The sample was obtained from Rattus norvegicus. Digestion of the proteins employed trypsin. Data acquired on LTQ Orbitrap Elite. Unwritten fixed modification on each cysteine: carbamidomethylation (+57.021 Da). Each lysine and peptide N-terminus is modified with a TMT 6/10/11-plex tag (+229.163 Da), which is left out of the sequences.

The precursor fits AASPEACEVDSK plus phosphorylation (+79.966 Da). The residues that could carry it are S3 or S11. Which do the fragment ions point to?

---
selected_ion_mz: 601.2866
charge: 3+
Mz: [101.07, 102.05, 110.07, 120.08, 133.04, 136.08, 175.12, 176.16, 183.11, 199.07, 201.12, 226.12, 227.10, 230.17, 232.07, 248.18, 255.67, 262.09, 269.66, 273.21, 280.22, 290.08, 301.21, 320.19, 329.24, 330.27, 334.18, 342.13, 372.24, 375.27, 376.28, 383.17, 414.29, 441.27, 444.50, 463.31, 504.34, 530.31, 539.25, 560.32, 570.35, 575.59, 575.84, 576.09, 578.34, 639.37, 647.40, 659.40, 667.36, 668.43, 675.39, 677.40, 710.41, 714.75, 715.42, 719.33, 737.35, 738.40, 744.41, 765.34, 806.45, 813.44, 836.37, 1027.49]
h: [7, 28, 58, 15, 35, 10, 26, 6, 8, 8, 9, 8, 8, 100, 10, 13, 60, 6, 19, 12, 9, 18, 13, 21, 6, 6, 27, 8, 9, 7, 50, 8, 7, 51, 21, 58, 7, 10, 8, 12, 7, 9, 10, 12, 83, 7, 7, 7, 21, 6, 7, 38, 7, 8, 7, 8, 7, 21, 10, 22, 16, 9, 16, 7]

A fit to y2 at 463.31, y3 at 578.34 and y4 at 677.40 is obtained with S3 and not with S11. The position is S3, as in AAS(+79.97)PEACEVDSK.

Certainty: high
Labelled peaks:
mz,ion
376.28,y1
463.31,y2
578.34,y3
677.40,y4
806.45,y5
301.21,b1
372.24,b2
539.25,b3
765.34,b5
836.37,b6
560.32,y3-H2O
659.40,y4-H2O
441.27,b3-H3PO4
667.36,b5-H3PO4
738.40,b6-H3PO4
273.21,a1
102.05,immonium E
133.04,immonium C(cam)
230.17,tag ion